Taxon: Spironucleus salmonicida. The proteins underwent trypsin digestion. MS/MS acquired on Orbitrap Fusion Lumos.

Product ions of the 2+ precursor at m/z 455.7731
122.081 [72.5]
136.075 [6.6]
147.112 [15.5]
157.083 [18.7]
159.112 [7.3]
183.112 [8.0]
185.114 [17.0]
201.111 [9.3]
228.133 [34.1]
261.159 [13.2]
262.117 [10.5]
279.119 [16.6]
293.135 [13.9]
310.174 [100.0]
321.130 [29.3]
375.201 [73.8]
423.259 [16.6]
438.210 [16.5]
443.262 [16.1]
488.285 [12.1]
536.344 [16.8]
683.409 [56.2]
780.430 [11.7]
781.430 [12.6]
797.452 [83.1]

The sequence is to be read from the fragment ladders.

Converting the precursor at m/z 455.7731 (2+) to neutral mass gives 909.532 Da.

Reading the y ions from the C-terminus, with water plus a proton (19.018) as the start:
y1 147.112: +128.094 = K
y2 310.174: +163.062 = Y
y3 423.259: +113.085 = L/I
y4 536.344: +113.085 = L/I
y5 683.409: +147.065 = F
y6 797.452: +114.043 = N
End of the y ladder to MH+: 113.09 = L/I

b ions, from the N-terminus, starting at a proton (1.007):
b2 228.133: +227.126 = a gap that may be A + R, or L/I + N, or Q + V (this step gives no order)
b3 375.201: +147.068 = F
b4 488.285: +113.084 = L/I
Delta mass, final b ion to full peptide (MH+ minus water): 404.24 = a stretch that the mass alone does not identify

Assigned peptide INFLIYK, theoretical mass 909.532 Da. Caveat: nothing in these steps tells L from I.

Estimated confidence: confident, 99%
Fragment assignments: [(310.174, "y2"), (797.452, "y6"), (375.201, "b3"), (683.409, "y5"), (228.133, "b2"), (536.344, "y4"), (423.259, "y3"), (147.112, "y1"), (261.159, "int(FL)"), (488.285, "b4"), (780.430, "y6-NH3"), (262.117, "int(NF)"), (136.075, "imm. Y")]